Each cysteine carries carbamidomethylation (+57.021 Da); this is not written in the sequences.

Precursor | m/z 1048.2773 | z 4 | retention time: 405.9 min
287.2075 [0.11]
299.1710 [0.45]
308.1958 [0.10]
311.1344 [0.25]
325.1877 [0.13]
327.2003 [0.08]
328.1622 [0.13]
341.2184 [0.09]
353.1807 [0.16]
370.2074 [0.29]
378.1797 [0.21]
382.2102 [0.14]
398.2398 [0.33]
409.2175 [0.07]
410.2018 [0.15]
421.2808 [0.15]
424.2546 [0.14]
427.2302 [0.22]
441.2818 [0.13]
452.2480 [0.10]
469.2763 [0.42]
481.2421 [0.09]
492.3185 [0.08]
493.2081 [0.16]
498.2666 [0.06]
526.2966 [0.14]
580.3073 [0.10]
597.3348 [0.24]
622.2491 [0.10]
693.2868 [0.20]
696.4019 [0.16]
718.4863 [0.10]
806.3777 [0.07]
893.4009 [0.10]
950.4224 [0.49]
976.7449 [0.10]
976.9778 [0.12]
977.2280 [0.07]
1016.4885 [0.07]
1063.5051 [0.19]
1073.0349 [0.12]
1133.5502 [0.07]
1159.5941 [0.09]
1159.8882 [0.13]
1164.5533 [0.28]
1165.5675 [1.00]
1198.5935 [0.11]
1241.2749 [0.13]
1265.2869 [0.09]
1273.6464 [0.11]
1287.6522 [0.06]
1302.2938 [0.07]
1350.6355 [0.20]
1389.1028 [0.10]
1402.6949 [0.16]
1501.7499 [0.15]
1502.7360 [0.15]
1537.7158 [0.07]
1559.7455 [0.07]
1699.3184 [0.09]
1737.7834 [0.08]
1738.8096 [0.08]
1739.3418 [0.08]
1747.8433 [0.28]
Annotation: 378.1797: y3 +CAK; 493.2081: y4 +D; 622.2491: y5 +E; 693.2868: y6 +A; 893.4009: y8 +SI; 950.4224: y9 +G; 1063.5051: y10 +I; 1164.5533: y11 +T; 1350.6355: y12 +W; 1737.7834: y15 +NCL; 1389.1028: y24²⁺; 1537.7158: y27²⁺ +ALL; 1699.3184: y30²⁺ +PLI; 1747.8433: y31²⁺ +P; 1165.5675: y31³⁺; 1198.5935: y32³⁺ +V; 1241.2749: y34³⁺ +GA; 398.2398: b4; 469.2763: b5 +A; 526.2966: b6 +G; 597.3348: b7 +A; 696.4019: b8 +V; 1739.3418: y31-NH3²⁺; 452.2480: b5-NH3; 580.3073: b7-NH3; 441.2818: a5; 299.1710: internal VQA; 308.1958: internal PPL; 325.1877: internal GAVP; 327.2003: internal VVQ; 328.1622: internal QAGA; 421.2808: internal PPLI; 492.3185: internal PPLIA
Best hit: AVVQAGAVPPLIALLSHDDDDVKQNCLWTIGSIAEDCAK
Match confidence: almost certain
Formula: C182H293N49O60S2 | Monoisotopic mass: 4189.0824 Da | Precursor error: -0.5 ppm | Intensity explained: 64% | Precursor neutral mass: 4189.080 Da

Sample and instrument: The sample under study is from Trichoplax sp. H2. Metaproteomics of whole Trichoplax H2 animals hosting two intracellular bacterial symbionts. Pooled samples of 10 or 30 individuals were analysed to characterise symbiont physiology. No experimental contrast between conditions is designed. Recorded for this sample: material: whole animals. The proteins were cleaved with trypsin. MS/MS on Q Exactive, fragmentation by HCD.